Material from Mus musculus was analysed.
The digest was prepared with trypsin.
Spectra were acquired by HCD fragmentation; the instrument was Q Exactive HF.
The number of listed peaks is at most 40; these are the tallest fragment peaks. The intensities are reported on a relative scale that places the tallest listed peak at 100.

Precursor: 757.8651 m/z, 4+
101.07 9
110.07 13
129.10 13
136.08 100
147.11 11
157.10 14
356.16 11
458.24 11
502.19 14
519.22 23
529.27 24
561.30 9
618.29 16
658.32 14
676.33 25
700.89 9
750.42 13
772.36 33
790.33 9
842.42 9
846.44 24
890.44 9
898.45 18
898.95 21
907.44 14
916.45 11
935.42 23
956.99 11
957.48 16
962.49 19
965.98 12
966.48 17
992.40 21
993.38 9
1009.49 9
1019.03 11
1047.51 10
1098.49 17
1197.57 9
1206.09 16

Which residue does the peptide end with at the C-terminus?
K, that is, lysine.

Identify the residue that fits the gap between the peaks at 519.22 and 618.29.
Difference 99.07, in line with valine (V) (residue mass 99.07).

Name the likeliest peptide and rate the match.
* PSGNYVGDSDLQLERISVYYNEASSHK: 99%

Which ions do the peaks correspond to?
136.08	Imm-Y
772.36	y7
529.27	y5
519.22	b5
935.42	y8
898.95	y15^2 M+1
992.40	b10
962.49	y16^2
898.45	y15^2
1098.49	y9
966.48	b18^2 M+1
1206.09	y21^2
618.29	b6
157.10	a2
658.32	y6
502.19	b5-NH3
907.44	b17-H2O^2
129.10	y1-H2O
110.07	Imm-H
965.98	b18^2
147.11	y1
916.45	b17^2
1019.03	y17^2
458.24	y4
356.16	b4
1047.51	b19^2
101.07	Imm-Q
790.33	b8

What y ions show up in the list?
y1, y4, y5, y6, y7, y8, y9, y15, y16, y17 and y21.

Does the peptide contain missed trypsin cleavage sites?
1 left uncut: after R15.